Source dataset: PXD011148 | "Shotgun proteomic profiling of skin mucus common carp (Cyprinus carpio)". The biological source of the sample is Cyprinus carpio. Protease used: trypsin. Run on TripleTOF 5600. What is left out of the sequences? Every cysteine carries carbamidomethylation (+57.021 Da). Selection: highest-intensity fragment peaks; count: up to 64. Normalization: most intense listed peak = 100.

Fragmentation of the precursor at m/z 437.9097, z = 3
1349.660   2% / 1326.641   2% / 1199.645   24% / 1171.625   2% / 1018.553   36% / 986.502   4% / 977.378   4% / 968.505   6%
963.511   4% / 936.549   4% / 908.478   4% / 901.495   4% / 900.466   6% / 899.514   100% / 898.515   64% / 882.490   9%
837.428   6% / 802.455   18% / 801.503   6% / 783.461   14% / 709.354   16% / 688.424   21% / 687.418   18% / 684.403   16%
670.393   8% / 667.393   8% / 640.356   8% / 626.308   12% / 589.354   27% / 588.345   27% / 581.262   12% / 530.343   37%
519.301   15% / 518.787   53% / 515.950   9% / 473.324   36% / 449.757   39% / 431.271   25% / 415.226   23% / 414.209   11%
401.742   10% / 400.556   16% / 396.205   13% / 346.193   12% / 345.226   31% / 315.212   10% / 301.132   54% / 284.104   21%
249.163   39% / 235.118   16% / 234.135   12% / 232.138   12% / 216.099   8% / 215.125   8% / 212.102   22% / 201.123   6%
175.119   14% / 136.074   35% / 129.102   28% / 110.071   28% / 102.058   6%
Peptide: IYHPNVDKLGR [near certain]
Modifications: none
Chemical formula: C59H94N18O16
Intensity explained: 37%
Bonds covered: 7 of 10
Stretches of unproven order: I1-H3, P4-N5
Assigned peaks: 175.12 [y1]; 232.14 [y2]; 345.23 [y3]; 473.32 [y4]; 588.35 [y5]; 687.42 [y6]; 898.52 [y8]; 449.76 [y8^2+]; 414.21 [b3]; 670.39 [y6-NH3]; 783.46 [y7-H2O]; 1018.55 [y9-NH3]; 396.21 [b3-H2O]; 249.16 [a2]; 110.07 [immonium H]; 136.07 [immonium Y]